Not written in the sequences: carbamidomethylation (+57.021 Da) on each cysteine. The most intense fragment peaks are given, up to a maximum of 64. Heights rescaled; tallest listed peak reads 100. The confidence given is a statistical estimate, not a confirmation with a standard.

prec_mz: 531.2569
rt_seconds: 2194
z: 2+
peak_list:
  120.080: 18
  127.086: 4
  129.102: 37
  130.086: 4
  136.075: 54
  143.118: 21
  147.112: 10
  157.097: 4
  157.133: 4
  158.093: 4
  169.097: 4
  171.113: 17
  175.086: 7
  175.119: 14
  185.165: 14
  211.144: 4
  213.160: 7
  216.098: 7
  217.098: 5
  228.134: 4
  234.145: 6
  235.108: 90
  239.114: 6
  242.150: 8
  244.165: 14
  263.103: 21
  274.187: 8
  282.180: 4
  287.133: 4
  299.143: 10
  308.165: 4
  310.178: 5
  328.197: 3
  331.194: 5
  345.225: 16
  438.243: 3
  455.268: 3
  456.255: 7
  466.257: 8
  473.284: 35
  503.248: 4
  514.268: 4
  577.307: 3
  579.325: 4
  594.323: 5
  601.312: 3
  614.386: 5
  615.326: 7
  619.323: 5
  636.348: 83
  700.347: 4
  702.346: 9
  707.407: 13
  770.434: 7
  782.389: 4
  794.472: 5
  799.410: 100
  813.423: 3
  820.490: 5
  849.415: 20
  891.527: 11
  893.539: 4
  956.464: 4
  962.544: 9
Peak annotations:
- Imm-F, 120.080
- Imm-Y, 136.075
- internal-GL-CO, 143.118
- y1-NH3, 158.093
- internal-GL, 171.113
- y1, 175.119
- a2, 235.108
- b2, 263.103
- y3-NH3, 328.197
- y3, 345.225
- y4-NH3, 456.255
- y4, 473.284
- y5-NH3, 619.323
- y5, 636.348
- y6-NH3, 782.389
- y6, 799.410
Leading candidate: DFYYQGLR
Est. probability: 0.99
Lower-ranked matches: none close
Mods: none
Formula: C50H68N12O14
Calculated mass: 1060.4978 Da
Error: +1.4 ppm
Matched intensity: 60%
Cleavages seen: 5 of 7
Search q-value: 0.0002
Organism: Mus musculus

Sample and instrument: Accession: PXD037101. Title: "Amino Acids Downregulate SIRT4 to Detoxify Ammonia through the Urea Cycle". The sample material stems from Mus musculus. The sample: material: liver; extract: carbamyl-lysine peptide immunoenrichment. Digest: trypsin. Instrument and fragmentation method: Orbitrap Fusion Lumos, HCD.